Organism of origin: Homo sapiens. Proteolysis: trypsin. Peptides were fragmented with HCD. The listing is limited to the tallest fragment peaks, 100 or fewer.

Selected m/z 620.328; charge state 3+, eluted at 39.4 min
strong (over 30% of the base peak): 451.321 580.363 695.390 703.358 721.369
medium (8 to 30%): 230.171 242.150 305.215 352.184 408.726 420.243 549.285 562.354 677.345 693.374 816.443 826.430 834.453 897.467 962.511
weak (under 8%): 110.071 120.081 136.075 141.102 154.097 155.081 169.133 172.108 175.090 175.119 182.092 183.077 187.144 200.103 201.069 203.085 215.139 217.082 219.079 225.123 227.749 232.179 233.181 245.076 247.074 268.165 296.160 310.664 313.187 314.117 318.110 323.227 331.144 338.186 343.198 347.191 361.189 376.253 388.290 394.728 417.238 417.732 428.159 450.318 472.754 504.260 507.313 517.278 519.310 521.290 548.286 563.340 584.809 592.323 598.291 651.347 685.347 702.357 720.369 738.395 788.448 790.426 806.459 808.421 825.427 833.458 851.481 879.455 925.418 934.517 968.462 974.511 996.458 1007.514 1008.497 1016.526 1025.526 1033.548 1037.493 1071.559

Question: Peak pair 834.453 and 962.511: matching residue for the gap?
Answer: Taking the difference yields 128.058, in agreement with glutamine (Q), residue mass 128.059.

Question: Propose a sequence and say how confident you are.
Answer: {"(+304.21)-DEATLQAMDEK(+304.21)": "high, 99%"}

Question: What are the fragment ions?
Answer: {"b4": 721.369, "b4-H2O": 703.358, "y3": 695.390, "y1": 451.321, "y2": 580.363, "b5": 834.453, "b2": 549.285, "y4": 826.430, "y5": 897.467, "b1": 420.243, "internal LQ": 242.150, "b5-H2O": 816.443, "b6": 962.511, "a4": 693.374, "whole tag": 305.215, "y2-H2O": 562.354, "a3": 592.323, "internal AM-CO": 175.090, "a5": 806.459, "internal MD": 247.074, "internal TL-CO": 187.144, "internal QA-CO": 172.108, "internal QA": 200.103, "y2-NH3": 563.340, "a2": 521.290, "internal TL": 215.139, "y10^2+": 720.369, "internal DE": 245.076, "b7": 1033.548, "y6-NH3": 1008.497, "internal DE-CO": 217.082, "y6-H2O^2+": 504.260, "y4-H2O": 808.421, "y6": 1025.526, "internal AM": 203.085, "internal MD-CO": 219.079, "internal AMD": 318.110, "y5-H2O": 879.455, "b7-NH3": 1016.526, "internal TLQ": 343.198, "internal LQA": 313.187, "internal QAM": 331.144, "a6": 934.517, "y6-H2O": 1007.514}